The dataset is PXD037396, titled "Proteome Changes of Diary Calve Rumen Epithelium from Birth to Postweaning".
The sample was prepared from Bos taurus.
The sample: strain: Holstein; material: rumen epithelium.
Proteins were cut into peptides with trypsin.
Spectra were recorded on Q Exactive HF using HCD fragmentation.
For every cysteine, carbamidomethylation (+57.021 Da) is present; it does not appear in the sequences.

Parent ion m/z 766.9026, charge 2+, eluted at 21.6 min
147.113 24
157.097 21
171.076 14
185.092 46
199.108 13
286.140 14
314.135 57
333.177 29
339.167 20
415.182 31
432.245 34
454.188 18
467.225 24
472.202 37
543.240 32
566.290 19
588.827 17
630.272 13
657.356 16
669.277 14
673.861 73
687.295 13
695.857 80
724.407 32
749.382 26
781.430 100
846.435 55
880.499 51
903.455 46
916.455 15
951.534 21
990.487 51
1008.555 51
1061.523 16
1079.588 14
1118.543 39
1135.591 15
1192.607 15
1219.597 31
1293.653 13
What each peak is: 147.113 [y1], 695.857 [y13^2], 1135.591 [y10], 1192.607 [y11], 1293.653 [y12]
Peptide call: AAPTGPPRPFSSGYK
Conf.: high
Competing matches: none found
Mass error: +8.0 ppm
Source protein: Zinc finger protein 185 with LIM domain (ZNF185, A0A3Q1MPD6)
Neutral mass: 1531.791 Da